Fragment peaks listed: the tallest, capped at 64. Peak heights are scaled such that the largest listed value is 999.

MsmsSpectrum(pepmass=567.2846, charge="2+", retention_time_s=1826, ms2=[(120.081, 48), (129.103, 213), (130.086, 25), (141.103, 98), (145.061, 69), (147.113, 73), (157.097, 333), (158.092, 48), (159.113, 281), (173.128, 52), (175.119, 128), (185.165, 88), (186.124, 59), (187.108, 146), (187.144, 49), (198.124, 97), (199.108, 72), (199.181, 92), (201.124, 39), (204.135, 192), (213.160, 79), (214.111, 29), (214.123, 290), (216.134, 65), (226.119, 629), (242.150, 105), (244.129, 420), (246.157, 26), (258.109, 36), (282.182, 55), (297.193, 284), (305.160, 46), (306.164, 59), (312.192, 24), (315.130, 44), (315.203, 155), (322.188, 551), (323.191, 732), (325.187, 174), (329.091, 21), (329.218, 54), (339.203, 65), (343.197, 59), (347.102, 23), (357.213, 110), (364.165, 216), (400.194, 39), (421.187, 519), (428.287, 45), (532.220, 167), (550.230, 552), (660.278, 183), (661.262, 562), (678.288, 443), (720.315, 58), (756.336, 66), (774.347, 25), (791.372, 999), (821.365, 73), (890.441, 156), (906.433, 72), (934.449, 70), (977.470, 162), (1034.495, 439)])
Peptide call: VGSVLQEGC[+57.0215]GK, 0.99
PTMs: carbamidomethylation on C9
Molecular formula: C46H80N14O17S
Calculated monoisotopic mass: 1132.5547 Da
Precursor error: -0.0 ppm
Backbone bonds with an ion: 10 of 10
Protein: Succinate dehydrogenase [ubiquinone] flavoprotein subunit, mitochondrial (SDHA, P31040)
Position in protein: 528-538
Species: Homo sapiens
Measured neutral mass: 1132.555 Da
Assignments: 791.372 is y7; 226.119 is b3-H2O; 661.262 is y6-NH3; 550.230 is y5; 421.187 is y4; 678.288 is y6; 1034.495 is y10; 244.129 is b3; 157.097 is b2; 364.165 is y3; 129.103 is a2; 204.135 is y2; 660.278 is y6-H2O; 325.187 is b4-H2O; 532.220 is y5-H2O; 977.470 is y9; 890.441 is y8; 315.203 is a4; 187.108 is y2-NH3; 357.213 is internal GSVL; 242.150 is internal LQ; 185.165 is internal VL-CO; 213.160 is internal VL; 147.113 is y1; 145.061 is internal GS; 216.134 is a3; 186.124 is y2-H2O; 343.197 is b4; 315.130 is internal QEG; 258.109 is internal QE; 130.086 is y1-NH3; 774.347 is y7-NH3; 347.102 is internal EGC[+57.0215]; 329.091 is internal EGC[+57.0215]-H2O

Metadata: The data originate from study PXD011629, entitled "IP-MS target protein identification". Sample details: material: SDS-PAGE gel band of immunoprecipitate; treatment: immunoprecipitation with monoclonal antibody; extract: antibody pull-down, in-gel digest. enzyme=trypsin. Precursors were fragmented using HCD.